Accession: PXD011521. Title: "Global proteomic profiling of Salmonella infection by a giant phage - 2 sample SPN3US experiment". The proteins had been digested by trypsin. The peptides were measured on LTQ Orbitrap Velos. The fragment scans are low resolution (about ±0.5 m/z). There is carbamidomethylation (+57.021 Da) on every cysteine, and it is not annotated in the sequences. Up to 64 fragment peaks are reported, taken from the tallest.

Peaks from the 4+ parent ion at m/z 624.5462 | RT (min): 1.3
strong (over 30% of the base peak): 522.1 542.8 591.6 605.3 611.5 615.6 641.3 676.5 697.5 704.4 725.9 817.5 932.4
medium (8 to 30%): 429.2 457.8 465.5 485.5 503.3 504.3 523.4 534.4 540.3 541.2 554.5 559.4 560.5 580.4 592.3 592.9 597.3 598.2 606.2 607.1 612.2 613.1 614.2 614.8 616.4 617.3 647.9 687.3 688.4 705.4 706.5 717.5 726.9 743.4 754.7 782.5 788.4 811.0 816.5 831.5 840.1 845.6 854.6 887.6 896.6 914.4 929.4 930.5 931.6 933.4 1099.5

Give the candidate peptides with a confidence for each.
YRYEQDDNPLGVIGSFTYTEK
Probability: 99%

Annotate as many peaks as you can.
540.3 [y4] | 641.3 [y5] | 788.4 [y6] | 932.4 [y8] | 612.2 [b4] | 542.8 [b8^2] | 591.6 [b9^2] | 647.9 [b10^2] | 676.5 [b11^2] | 725.9 [b12^2] | 782.5 [b13^2] | 811.0 [b14^2] | 854.6 [b15^2] | 914.4 [y8-H2O] | 933.4 [y8 13C]

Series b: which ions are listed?
b4, b8, b9, b10, b11, b12, b13, b14 and b15.

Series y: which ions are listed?
y4, y5, y6 and y8.

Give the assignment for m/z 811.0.
Peak m/z 811.0 -> b14^2: the first 14 residues (YRYEQDDNPLGVIG), charge 2+.

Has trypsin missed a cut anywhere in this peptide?
The missed-cleavage count is 1, with no cut after R2.